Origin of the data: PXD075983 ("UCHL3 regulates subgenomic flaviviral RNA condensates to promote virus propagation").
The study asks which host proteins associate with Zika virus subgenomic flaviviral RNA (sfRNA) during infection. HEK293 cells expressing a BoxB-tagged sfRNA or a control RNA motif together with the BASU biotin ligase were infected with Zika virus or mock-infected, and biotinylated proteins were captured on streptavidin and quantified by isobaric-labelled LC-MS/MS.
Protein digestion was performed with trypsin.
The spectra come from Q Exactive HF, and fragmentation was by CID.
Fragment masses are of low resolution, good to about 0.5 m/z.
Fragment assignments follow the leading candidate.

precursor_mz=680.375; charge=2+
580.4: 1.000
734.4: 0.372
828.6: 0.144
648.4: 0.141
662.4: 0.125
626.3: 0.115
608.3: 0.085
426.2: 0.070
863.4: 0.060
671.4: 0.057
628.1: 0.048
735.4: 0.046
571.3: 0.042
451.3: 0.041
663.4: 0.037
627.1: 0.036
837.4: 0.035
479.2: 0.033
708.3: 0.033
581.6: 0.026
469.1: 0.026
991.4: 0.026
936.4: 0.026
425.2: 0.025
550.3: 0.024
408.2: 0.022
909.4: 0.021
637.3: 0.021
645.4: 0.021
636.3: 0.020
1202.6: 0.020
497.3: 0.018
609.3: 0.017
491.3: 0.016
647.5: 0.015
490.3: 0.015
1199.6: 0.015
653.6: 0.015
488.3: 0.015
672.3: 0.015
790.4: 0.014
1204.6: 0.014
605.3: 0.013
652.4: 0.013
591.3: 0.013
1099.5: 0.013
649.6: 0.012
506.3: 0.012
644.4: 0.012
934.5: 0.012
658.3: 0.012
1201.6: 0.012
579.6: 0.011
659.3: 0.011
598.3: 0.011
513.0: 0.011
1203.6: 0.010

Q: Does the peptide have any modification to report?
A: Yes, the peptide bears a TMTpro tag on K11.

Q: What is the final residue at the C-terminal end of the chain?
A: Lysine (K).

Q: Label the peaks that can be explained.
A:
b5-H2O: 408.2
b5: 426.2
y1: 451.3
b6-H2O: 479.2
y9-H2O++: 571.3
y2: 580.4
b7-H2O: 608.3
b7-H2O 13C: 609.3
b7: 626.3
b7 13C: 627.1
y3: 637.3
p-H2O++: 671.4
y4: 734.4
y4 13C: 735.4
y5: 863.4
b10: 909.4
y7: 991.4

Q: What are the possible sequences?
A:
1. SIPAGAEPGEK[TMTpro] 99%

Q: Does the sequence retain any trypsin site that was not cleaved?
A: Count: 0.